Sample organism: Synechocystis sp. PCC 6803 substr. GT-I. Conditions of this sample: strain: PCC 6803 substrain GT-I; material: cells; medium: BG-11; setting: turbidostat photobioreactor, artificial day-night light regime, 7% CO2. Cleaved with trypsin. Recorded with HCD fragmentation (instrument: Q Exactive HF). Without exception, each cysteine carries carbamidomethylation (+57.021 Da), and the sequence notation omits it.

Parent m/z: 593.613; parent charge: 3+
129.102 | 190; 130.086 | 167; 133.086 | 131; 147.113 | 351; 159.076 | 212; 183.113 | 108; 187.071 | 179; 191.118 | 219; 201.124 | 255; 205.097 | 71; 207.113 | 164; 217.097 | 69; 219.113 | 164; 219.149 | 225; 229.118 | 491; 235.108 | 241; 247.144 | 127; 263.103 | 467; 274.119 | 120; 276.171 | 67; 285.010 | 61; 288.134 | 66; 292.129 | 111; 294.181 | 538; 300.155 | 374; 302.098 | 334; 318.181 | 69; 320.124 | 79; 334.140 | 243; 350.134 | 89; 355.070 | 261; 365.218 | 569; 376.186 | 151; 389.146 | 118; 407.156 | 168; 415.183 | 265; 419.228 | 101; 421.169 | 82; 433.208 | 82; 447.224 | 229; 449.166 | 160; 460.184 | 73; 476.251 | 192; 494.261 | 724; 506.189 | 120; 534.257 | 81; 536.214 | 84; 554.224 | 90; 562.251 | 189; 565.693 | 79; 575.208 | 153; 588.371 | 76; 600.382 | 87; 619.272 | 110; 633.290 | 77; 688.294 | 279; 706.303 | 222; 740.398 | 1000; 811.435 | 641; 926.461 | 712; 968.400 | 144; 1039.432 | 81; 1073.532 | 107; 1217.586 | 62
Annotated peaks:
  740.398 y(6)
  494.261 y(4)
  926.461 y(8)
  811.435 y(7)
  365.218 y(3)
  294.181 y(2)
  229.118 b(2)
  263.103 int DF
  300.155 b(3)
  147.113 y(1)
  302.098 int N[+0.9840]AD
  688.294 b(7)-H2O
  415.183 b(4)
  201.124 a(2)
  334.140 int ADF
  235.108 int SF
  447.224 int AFVE
  219.149 int FV-CO
  706.303 b(7)
  191.118 int AF-CO
  159.076 int N[+0.9840]A-CO
  476.251 y(4)-H2O
  129.102 y(1)-H2O
  562.251 b(5)
  187.071 int N[+0.9840]A
  407.156 int DFGS
  130.086 y(1)-NH3
  207.113 int SF-CO
  219.113 int AF
  449.166 int N[+0.9840]ADF
  376.186 int FVE
  968.400 b(9)
  247.144 int FV
  274.119 int FGS-H2O
  292.129 int FGS
  619.272 b(6)
  183.113 y(3)++
  1073.532 y(9)
  350.134 int SFD
  421.169 int SFDA
  433.208 int DAFV
  534.257 a(5)
  1039.432 b(10)
  320.124 int DFG
  205.097 int FG
  318.181 int AFV
  217.097 int SF-H2O
  276.171 y(2)-H2O
  1217.586 y(11)
Putative IDs:
* IN[+0.9840]ADFGSFDAFVEAFK | 98%
Modified residues: deamidation on N2
Calculated mass: 1777.8199 Da
Share of listed intensity explained: 88%
Bonds covered: 13 of 15
Organism: Synechocystis sp.
Order not shown by the fragments: I1-N2, F11-V12